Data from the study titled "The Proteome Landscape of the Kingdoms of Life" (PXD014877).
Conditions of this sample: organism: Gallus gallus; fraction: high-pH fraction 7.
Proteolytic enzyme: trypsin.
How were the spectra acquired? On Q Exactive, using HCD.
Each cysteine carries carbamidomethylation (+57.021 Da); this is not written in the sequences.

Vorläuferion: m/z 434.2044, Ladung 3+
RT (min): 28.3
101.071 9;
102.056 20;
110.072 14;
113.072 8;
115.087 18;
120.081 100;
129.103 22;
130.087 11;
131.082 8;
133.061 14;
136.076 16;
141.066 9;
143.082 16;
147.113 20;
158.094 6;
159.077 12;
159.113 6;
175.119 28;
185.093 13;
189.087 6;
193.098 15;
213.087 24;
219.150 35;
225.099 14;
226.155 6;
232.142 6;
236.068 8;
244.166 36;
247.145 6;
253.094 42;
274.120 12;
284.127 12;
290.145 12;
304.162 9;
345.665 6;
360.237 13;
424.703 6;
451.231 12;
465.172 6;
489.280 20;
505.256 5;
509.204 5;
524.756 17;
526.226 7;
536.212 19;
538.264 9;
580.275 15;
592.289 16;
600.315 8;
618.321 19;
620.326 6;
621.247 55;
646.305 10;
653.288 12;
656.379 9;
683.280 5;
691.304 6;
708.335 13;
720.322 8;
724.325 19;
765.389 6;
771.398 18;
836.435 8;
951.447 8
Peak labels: 147.113 [y1 +K] | 360.237 [y3 +GR] | 489.280 [y4 +E] | 618.321 [y5 +E] | 765.389 [y6 +F] | 836.435 [y7 +A] | 951.447 [y8 +D] | 524.756 [y9++ +P] | 253.094 [b2 +DH] | 465.172 [b4 +PD] | 536.212 [b5 +A] | 683.280 [b6 +F] | 129.103 [y1-H2O] | 130.087 [y1-NH3] | 600.315 [y5-H2O] | 225.099 [a2] | 284.127 [internal PDA] | 102.056 [imm E] | 110.072 [imm H] | 120.081 [imm F]
Sequence: DHPDAFEEGRK (prob. 0.90)
Modified residues: none; Molecular formula: C55H81N17O20; Error: +5.4 ppm; Species: Gallus gallus; Precursor neutral mass: 1299.591 Da